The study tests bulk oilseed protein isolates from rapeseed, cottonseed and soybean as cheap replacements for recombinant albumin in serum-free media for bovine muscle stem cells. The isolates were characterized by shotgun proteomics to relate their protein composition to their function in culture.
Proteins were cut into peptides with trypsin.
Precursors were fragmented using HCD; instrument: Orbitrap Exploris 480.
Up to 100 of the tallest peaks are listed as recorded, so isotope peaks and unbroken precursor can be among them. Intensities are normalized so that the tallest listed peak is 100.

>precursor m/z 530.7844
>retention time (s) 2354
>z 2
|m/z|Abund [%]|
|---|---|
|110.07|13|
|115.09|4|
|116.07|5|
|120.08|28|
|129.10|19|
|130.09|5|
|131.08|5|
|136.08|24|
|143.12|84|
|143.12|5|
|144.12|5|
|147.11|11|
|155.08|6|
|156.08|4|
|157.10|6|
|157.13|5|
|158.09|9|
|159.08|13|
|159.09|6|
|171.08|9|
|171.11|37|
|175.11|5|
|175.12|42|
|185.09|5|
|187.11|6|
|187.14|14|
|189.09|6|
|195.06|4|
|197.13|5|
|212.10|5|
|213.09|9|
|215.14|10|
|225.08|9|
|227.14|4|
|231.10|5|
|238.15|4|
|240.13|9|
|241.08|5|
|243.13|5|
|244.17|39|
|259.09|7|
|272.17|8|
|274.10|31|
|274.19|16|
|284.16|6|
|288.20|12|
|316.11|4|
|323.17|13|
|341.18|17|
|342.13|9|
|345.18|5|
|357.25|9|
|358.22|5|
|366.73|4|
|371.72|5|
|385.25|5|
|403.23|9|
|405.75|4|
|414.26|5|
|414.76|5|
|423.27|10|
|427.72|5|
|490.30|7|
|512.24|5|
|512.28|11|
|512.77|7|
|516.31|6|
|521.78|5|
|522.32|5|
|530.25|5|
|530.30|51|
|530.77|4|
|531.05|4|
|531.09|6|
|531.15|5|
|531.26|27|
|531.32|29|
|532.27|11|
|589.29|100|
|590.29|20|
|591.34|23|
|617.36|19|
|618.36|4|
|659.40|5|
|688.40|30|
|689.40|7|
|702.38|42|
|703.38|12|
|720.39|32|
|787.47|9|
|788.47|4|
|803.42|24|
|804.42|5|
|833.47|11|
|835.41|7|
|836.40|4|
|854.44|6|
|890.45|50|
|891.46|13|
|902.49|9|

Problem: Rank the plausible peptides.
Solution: TGDVATVELR
Estimated confidence: 0.99

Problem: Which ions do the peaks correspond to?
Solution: y(1) +R = 175.12; y(2) +L = 288.20; y(4) +VE = 516.31; y(5) +T = 617.36; y(6) +A = 688.40; y(7) +V = 787.47; y(8) +D = 902.49; b(2) +TG = 159.08; b(3) +D = 274.10; y(1)-NH3 = 158.09; a(2) = 131.08; prec-H2O^2 = 521.78; y(5) isotope = 618.36; y(6) isotope = 689.40; y(7) isotope = 788.47
Probably mixed in: GLSTIGEEVR, charge 2, m/z 530.79; its peaks: b(2) = 171.11; y(2) = 274.19; y(3) = 403.23; y(4) = 532.27; y(5) = 589.29; y(6) = 702.38; y(7) = 803.42; y(8) = 890.45